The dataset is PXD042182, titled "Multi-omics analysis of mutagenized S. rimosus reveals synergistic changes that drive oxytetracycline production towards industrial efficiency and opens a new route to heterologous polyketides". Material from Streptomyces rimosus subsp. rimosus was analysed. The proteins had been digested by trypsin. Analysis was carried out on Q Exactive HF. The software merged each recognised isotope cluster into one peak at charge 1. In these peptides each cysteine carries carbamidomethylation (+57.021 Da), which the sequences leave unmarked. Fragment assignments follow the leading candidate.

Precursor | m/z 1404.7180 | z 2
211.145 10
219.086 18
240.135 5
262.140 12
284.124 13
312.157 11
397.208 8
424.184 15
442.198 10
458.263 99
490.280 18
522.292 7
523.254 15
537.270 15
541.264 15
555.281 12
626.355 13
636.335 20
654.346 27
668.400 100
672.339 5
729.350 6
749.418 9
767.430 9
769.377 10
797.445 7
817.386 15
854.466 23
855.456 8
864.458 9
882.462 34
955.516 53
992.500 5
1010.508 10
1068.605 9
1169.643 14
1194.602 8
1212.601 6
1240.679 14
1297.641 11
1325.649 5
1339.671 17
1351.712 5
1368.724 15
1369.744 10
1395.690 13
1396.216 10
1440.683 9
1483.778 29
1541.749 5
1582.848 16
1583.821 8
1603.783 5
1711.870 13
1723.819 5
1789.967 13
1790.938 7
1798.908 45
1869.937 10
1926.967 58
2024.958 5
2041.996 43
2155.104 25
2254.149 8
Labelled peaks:
- 262.140: y2
- 458.263: y4
- 668.400: y6
- 797.445: y7
- 854.466: y8
- 955.516: y9
- 1068.605: y10
- 1169.643: y11
- 1240.679: y12
- 1368.724: y13
- 1483.778: y14
- 1582.848: y15
- 1711.870: y16
- 1798.908: y17
- 1869.937: y18
- 1926.967: y19
- 2041.996: y20
- 2155.104: y21
- 2254.149: y22
- 211.145: b2
- 397.208: b4
- 555.281: b6
- 654.346: b7
- 767.430: b8
- 882.462: b9
- 1010.508: b11
- 1325.649: b14
- 1440.683: b15
- 1351.712: y13-NH3
- 2024.958: y20-NH3
- 1339.671: y27-NH3++
- 537.270: b6-H2O
- 636.335: b7-H2O
- 749.418: b8-H2O
- 864.458: b9-H2O
- 992.500: b11-H2O
- 1723.819: b18-NH3
- 626.355: a7
- 1395.690: precursor-H2O++
- 1396.216: precursor-NH3++
- 284.124: int PAD
- 312.157: int PVD
- 522.292: int PLPVD
- 541.264: int PADGTV
Proposed peptide: LPADGTVLDGASEVDQATITGEPLPVDK
Confidence in the match: almost certain, 99%
Chemical formula: C121H198N30O46
Calculated monoisotopic mass: 2807.4076 Da
Matched intensity: 82%
Protein match: Cation-transporting P-type ATPase J (ctpJ, A0ABY3ZBT7)
Residues: 206-233
Species: Streptomyces rimosus
Observed mass: 2807.421 Da